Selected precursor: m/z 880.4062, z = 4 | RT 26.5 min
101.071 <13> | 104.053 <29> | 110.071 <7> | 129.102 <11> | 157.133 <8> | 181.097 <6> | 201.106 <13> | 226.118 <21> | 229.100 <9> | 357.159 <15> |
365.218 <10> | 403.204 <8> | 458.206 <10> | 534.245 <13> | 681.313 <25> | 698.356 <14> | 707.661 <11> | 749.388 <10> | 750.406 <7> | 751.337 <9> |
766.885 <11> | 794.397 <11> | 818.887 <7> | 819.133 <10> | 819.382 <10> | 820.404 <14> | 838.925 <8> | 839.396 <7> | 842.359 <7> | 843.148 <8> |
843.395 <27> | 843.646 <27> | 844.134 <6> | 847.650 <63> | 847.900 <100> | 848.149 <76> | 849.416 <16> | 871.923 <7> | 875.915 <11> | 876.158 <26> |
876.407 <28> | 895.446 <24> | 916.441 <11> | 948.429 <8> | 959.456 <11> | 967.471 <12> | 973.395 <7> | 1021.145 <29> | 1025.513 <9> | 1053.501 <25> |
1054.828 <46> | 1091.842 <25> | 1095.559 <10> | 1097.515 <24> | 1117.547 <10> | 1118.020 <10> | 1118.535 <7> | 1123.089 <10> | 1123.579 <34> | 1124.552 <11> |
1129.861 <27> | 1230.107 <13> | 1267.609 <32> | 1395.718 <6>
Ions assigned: 847.90 y31++++ M+1 | 848.15 y31++++ M+2 | 847.65 y31++++ | 1054.83 y29+++ | 1267.61 y12 | 1021.15 y28+++ | 104.05 imm(M) | 876.41 p-NH3++++ M+1 | 1129.86 y31+++ | 876.16 p-NH3++++ | 681.31 y6 | 1053.50 y19++ | 1097.52 y30+++ | 895.45 y8 | 226.12 internal PQ | 849.42 y23+++ | 357.16 b3 | 820.40 y22+++ | 698.36 y13++ | 201.11 a2 | 1230.11 y22++ | 534.25 y5 | 101.07 imm(Q) | 967.47 y17++ | 875.92 p-H2O++++ | 794.40 y7 | 766.89 y14++ | 1095.56 y10 | 1117.55 y20++ | 458.21 b4 | 751.34 b20+++ | 229.10 b2 | 403.20 y4 | 110.07 imm(H) | 973.40 b9 | 842.36 b23+++ | 1395.72 y13
Peptide matches:
1) MPQTGEEAESPQKGDSWQHKGDTVTLFMNGGR (prob. 99%)
PTMs: none
Chemical formula: C148H228N44O52S2
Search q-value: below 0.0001
Measured neutral mass: 3517.596 Da

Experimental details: The sample was sourced from Akkermansia muciniphila ATCC BAA-835. The sample: strain: MucT (ATCC BAA-835); material: cells; medium: basal medium; treatment: vehicle control; time: 21 h. The digest was prepared with trypsin. Tandem mass spectra were obtained on Orbitrap Exploris 480 by means of HCD fragmentation.